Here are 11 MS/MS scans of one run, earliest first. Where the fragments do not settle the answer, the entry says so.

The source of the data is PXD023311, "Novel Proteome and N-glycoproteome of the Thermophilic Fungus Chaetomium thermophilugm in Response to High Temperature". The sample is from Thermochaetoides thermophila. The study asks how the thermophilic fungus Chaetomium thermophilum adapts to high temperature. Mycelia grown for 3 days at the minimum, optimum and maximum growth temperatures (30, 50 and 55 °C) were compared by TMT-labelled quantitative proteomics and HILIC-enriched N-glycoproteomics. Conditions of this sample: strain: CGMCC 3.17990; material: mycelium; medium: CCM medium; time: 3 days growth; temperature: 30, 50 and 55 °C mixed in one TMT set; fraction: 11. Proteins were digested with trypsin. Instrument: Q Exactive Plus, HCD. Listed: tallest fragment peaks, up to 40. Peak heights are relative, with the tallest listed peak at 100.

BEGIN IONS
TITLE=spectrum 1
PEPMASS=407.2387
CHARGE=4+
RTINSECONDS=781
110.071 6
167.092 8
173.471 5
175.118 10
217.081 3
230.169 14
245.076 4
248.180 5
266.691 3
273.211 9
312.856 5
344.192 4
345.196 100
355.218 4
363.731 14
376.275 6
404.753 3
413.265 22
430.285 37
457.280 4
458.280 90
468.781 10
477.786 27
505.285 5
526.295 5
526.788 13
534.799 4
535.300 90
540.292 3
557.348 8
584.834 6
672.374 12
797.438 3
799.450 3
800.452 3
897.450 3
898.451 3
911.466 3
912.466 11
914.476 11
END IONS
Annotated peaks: immonium H = 110.071, y1 = 175.118, internal DE-28 = 217.081, whole tag = 230.169, internal DE = 245.076, y2^2+ = 266.691, b1 = 345.196, y3-17^2+ = 355.218, y3^2+ = 363.731, y4-17^2+ = 404.753, y4^2+ = 413.265, a2 = 430.285, b2 = 458.280, y5-18^2+ = 468.781, y5^2+ = 477.786, y6-18^2+ = 526.295, y6-17^2+ = 526.788, y6^2+ = 535.300, b3 = 557.348, y7^2+ = 584.834, b4 = 672.374
Assignment: (+229.16)-DLVDEVH(+57.02)K(+229.16)R - 0.90
Modified residues: a TMT 6/10/11-plex tag on the N-terminus, carbamidomethylation on H7 and a TMT 6/10/11-plex tag on K8
Calculated mass: 1624.9302 Da
Error: -2.8 ppm
Intensity explained: 83%
Precursor neutral mass: 1624.926 Da

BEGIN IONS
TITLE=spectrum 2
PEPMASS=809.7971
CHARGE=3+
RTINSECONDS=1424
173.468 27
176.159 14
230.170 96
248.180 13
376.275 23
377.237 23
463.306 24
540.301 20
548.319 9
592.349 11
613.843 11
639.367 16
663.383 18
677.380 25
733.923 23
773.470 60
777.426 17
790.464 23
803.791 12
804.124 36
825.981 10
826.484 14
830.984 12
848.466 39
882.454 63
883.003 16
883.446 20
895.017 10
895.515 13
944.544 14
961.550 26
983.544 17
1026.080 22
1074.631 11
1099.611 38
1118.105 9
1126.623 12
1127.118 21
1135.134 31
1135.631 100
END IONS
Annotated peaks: no ion series assigned
Assignment: unassigned
Precursor neutral mass: 2426.369 Da

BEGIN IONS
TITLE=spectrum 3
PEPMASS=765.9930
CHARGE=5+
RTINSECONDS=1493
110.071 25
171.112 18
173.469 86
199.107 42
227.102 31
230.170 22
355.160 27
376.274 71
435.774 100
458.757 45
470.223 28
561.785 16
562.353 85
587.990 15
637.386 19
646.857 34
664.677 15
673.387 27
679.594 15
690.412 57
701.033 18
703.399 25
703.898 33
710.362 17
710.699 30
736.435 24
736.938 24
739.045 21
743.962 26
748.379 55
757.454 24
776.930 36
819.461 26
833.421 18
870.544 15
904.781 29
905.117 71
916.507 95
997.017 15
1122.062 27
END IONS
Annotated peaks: immonium H = 110.071, internal PT-28 = 171.112, internal PT = 199.107, internal PE = 227.102, whole tag = 230.170, internal PEQ = 355.160, y1 = 376.274, b4^2+ = 435.774, y5^2+ = 458.757, internal PTGVD = 470.223, y2 = 562.353, b8^2+ = 646.857, b14^3+ = 664.677, y3-17 = 673.387, y3 = 690.412, b9^2+ = 703.399, b9^2+ isotope = 703.898, b15^3+ = 710.362, b15^3+ isotope = 710.699, b16^3+ = 748.379, b10^2+ = 776.930, y4 = 819.461, b19^3+ = 833.421, b4 = 870.544, b21^3+ = 904.781, b21^3+ isotope = 905.117, y5 = 916.507, b16^2+ = 1122.062
Assignment: (+229.16)-K(+229.16)APN(+0.98)GSMFLFHAC(+57.02)AHNPTGVDPTPEQWK(+229.16) - 0.98
Modified residues: a TMT 6/10/11-plex tag on the N-terminus, a TMT 6/10/11-plex tag on K1, deamidation on N4, carbamidomethylation on C13 and a TMT 6/10/11-plex tag on K28
Calculated mass: 3824.9376 Da
Error: -2.3 ppm
Intensity explained: 78%
Precursor neutral mass: 3824.929 Da

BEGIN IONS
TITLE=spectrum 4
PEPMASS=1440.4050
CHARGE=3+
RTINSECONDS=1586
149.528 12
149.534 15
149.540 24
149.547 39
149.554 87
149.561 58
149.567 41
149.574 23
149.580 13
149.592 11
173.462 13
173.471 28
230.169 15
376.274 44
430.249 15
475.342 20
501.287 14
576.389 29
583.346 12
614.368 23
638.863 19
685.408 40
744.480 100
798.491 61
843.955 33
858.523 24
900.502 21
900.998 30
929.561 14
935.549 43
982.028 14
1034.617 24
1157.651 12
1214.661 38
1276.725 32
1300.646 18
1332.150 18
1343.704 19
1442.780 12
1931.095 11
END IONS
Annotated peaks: whole tag = 230.169, y1 = 376.274, b2 = 430.249, y2 = 475.342, b3 = 501.287, y3 = 576.389, b4 = 614.368, b11^2+ = 638.863, b5 = 685.408, y5 = 744.480, b6 = 798.491, b16^2+ = 843.955, y6 = 858.523, b17^2+ = 900.502, b17^2+ isotope = 900.998, y7 = 929.561, b7 = 935.549, b18^2+ = 982.028, b8 = 1034.617, y10 = 1157.651, y11 = 1214.661, b11 = 1276.725, y12 = 1343.704, y13 = 1442.780
Assignment: (+229.16)-AEAIALHVGGQPGGAQLYM(+15.99)TC(+57.02)YQLTVEGGGNANPATVK(+229.16) selected as M+1 - 0.95
Modified residues: a TMT 6/10/11-plex tag on the N-terminus, oxidation on M19, carbamidomethylation on C21 and a TMT 6/10/11-plex tag on K38
Calculated mass: 4317.1928 Da
Intensity explained: 62%
Precursor neutral mass: 4318.193 Da (M+1 peak)

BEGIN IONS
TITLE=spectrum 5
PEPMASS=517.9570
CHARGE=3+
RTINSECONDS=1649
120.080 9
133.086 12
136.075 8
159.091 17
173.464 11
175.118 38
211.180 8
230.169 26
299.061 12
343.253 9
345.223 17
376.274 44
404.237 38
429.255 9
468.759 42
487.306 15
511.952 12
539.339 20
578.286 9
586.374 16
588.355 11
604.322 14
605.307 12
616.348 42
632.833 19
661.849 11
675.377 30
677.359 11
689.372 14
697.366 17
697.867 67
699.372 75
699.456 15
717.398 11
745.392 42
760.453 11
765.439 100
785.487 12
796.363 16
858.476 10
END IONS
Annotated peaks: no ion series assigned
Assignment: no confident match
Precursor neutral mass: 1550.849 Da

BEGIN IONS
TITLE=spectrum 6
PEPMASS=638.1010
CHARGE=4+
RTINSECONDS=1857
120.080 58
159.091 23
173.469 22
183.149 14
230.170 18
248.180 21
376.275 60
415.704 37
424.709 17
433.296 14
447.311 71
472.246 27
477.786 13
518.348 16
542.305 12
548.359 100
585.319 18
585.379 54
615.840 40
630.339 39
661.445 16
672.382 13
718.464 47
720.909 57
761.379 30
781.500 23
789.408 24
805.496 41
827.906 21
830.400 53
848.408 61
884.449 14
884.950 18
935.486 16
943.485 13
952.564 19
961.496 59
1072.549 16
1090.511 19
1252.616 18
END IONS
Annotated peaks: immonium F = 120.080, immonium W = 159.091, whole tag = 230.170, b3 = 585.379, b5 = 781.500, y14^2+ = 827.906, y15^2+ = 884.449, y15^2+ isotope = 884.950, y8 = 935.486, y9 = 1072.549
Assignment: (+229.16)-ILEPVLGWTTHHSIVEFQGR selected as M+1 - 0.75 / something else - 0.25
Precursor neutral mass: 2548.375 Da (M+1 peak)

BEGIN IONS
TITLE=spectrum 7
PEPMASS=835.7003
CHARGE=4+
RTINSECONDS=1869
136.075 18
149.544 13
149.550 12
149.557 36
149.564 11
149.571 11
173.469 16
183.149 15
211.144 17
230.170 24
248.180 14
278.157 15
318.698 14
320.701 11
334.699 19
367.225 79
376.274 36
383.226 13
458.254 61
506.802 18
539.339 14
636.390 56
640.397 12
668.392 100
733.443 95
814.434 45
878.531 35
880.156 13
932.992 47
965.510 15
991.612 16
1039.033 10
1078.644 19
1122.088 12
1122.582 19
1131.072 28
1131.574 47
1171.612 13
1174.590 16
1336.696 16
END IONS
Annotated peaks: immonium Y = 136.075, internal PL-28 = 183.149, internal PL = 211.144, whole tag = 230.170, y3^2+ = 318.698, y4^2+ = 367.225, y1 = 376.274, b2 = 458.254, y2 = 539.339, y3 = 636.390, a4 = 640.397, b4 = 668.392, y4 = 733.443, b6 = 878.531, y13^2+ = 932.992, b7 = 991.612, y15^2+ = 1039.033, b8 = 1078.644, b18^2+ = 1122.088, b18^2+ isotope = 1122.582, y17^2+ = 1131.072, y17^2+ isotope = 1131.574, b19^2+ = 1171.612, y18^2+ = 1174.590
Assignment: (+229.16)-NNPLPILSPSPDPWDRDVVYTPPYK(+229.16) selected as M+1 - 0.99
Modified residues: a TMT 6/10/11-plex tag on the N-terminus and a TMT 6/10/11-plex tag on K25
Calculated mass: 3337.7753 Da
Intensity explained: 74%
Precursor neutral mass: 3338.772 Da (M+1 peak)

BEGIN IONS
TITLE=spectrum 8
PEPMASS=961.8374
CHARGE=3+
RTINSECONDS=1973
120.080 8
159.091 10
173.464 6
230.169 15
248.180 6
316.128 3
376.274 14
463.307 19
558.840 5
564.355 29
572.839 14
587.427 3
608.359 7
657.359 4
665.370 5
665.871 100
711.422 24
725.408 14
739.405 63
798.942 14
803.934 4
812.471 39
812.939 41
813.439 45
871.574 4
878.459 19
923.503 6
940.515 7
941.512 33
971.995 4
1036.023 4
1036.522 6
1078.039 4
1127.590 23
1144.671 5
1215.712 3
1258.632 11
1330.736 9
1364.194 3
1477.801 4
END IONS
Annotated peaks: immonium F = 120.080, immonium W = 159.091, whole tag = 230.169, internal WE = 316.128, y1 = 376.274, y2 = 463.307, y3 = 564.355, b7^2+ = 572.839, b1 = 587.427, b8^2+ = 608.359, b9-17^2+ = 657.359, b9^2+ = 665.871, y4 = 711.422, b10^2+ = 739.405, b11-18^2+ = 803.934, y5 = 812.471, b11^2+ = 812.939, b11^2+ isotope = 813.439, b4 = 871.574, b12^2+ = 878.459, y6-18 = 923.503, y6 = 941.512, b14^2+ = 1036.023, b14^2+ isotope = 1036.522, b15-17^2+ = 1078.039, y7 = 1127.590, b7 = 1144.671, b8 = 1215.712, y8 = 1258.632, b9 = 1330.736, b10 = 1477.801
Assignment: (+229.16)-K(+229.16)AVNSGEADFFMWETFTSK(+229.16) selected as M+1 - 0.99
Modified residues: a TMT 6/10/11-plex tag on the N-terminus, a TMT 6/10/11-plex tag on K1 and a TMT 6/10/11-plex tag on K19
Calculated mass: 2881.4929 Da
Intensity explained: 90%
Precursor neutral mass: 2882.490 Da (M+1 peak)

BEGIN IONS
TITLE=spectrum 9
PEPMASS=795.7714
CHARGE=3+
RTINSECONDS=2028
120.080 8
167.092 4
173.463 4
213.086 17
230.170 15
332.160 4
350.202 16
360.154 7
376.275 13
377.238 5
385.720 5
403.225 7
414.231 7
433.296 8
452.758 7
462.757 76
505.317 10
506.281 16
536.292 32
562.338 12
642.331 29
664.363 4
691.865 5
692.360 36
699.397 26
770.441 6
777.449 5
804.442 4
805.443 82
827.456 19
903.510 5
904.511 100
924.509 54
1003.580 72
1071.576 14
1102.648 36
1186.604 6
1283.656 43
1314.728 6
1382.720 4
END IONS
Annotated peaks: immonium F = 120.080, internal PD = 213.086, whole tag = 230.170, y3^2+ = 350.202, internal PDF = 360.154, y1 = 376.275, b1 = 377.238, y4^2+ = 385.720, y5^2+ = 414.231, y6^2+ = 462.757, y2 = 505.317, b2 = 506.281, y7^2+ = 536.292, y9^2+ = 642.331, a3 = 664.363, y10^2+ = 691.865, b3 = 692.360, y3 = 699.397, y4 = 770.441, a4 = 777.449, b4 = 805.443, y5 = 827.456, b5 = 904.511, y6 = 924.509, b6 = 1003.580, y7 = 1071.576, b7 = 1102.648, y8 = 1186.604, y9 = 1283.656, b9 = 1314.728, y10 = 1382.720
Assignment: (+229.16)-FEWLVVVPDFPGAH(+57.02)EK(+229.16) - 0.65 / (+229.16)-FEWLVVVPDFPGAHE(+57.02)K(+229.16) - 0.10 / something else - 0.25
Too few site-determining ions to place the modification firmly.
Precursor neutral mass: 2384.292 Da

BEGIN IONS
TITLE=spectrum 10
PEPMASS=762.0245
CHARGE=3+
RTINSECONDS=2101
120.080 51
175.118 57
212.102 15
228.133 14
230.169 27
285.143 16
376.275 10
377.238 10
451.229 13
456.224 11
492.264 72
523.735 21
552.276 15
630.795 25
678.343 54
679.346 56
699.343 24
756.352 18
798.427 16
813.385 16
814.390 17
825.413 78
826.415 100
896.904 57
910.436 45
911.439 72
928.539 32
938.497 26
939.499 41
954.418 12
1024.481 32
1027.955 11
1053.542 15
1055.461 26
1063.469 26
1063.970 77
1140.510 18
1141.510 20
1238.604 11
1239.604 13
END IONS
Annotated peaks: immonium F = 120.080, y1 = 175.118, internal NP = 212.102, internal LN = 228.133, whole tag = 230.169, b1 = 377.238, y3 = 451.229, b2 = 492.264, y4 = 552.276, b3 = 678.343, y5 = 699.343, prec-17^3+ = 756.352, y6 = 813.385, b4 = 825.413, y14^2+ = 896.904, y7 = 910.436, b5 = 938.497, y15^2+ = 954.418, y8 = 1024.481
Assignment: (+229.16)-FDWFLNADNPNFTFER with a sodium ion in place of a proton (+21.982 Da) (unlocalised) - 0.90
Precursor neutral mass: 2283.052 Da

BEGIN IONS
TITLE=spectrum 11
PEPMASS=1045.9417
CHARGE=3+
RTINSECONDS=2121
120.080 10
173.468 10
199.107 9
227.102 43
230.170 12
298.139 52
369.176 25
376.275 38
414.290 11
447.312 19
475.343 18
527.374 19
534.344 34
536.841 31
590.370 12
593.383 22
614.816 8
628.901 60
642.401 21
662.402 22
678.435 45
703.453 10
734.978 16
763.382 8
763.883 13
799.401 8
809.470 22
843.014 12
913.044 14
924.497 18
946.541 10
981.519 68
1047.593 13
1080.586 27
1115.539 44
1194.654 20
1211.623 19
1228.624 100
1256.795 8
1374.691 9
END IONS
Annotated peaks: immonium F = 120.080, whole tag = 230.170, y1 = 376.275, y2 = 475.343, b6^2+ = 536.841, y3 = 590.370, b7^2+ = 593.383, b8^2+ = 628.901, b9^2+ = 678.435, y4 = 703.453, b10^2+ = 734.978, b12^2+ = 843.014, b14-18^2+ = 913.044, y6 = 946.541, y7 = 1047.593, y8 = 1194.654, b8 = 1256.795
Assignment: (+229.16)-K(+229.16)SILGDIAVLTN(+0.98)GTVFTNELDVK(+229.16) - 0.95
Modified residues: a TMT 6/10/11-plex tag on the N-terminus, a TMT 6/10/11-plex tag on K1, deamidation on N12 and a TMT 6/10/11-plex tag on K23
Calculated mass: 3134.8047 Da
Error: -0.5 ppm
Intensity explained: 37%
Precursor neutral mass: 3134.803 Da